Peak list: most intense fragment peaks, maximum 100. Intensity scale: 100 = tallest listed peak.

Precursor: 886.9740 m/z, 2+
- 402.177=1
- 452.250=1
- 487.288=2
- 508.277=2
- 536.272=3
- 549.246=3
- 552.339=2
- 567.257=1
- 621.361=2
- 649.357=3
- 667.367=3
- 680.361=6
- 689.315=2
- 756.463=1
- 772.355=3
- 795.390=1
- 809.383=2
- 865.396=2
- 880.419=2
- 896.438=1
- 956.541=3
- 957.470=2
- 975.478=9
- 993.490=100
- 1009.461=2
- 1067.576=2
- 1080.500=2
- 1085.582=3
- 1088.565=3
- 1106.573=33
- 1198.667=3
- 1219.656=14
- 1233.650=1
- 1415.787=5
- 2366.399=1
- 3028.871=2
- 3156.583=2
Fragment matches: 452.250 [y4] | 680.361 [y6] | 795.390 [y7] | 896.438 [y8] | 993.490 [y9] | 1106.573 [y10] | 1219.656 [y11] | 1415.787 [y13] | 667.367 [b6] | 975.478 [y9-H2O] | 1088.565 [y10-H2O] | 536.272 [b5-H2O] | 649.357 [b6-H2O] | 689.315 [internal PTDVEF]
Ranking: {"EDLPVLLPTDVEFTGK": "firm, 99%"}
Modifications: none
Formula: C81H129N17O27
Matched intensity: 80%
Bonds covered: 8 of 15
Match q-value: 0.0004
From protein: Leucine--tRNA ligase (leuS, Q182K8)
Residues: 436-451
Taxon: Clostridioides difficile

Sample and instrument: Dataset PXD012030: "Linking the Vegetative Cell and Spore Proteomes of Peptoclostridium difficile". Source species: Clostridioides difficile 630. The sample: strain: 630; method: 15N metabolic labelling; ZIC-HILIC fractionation; nanoLC FT-ICR MS/MS. Protease used: trypsin.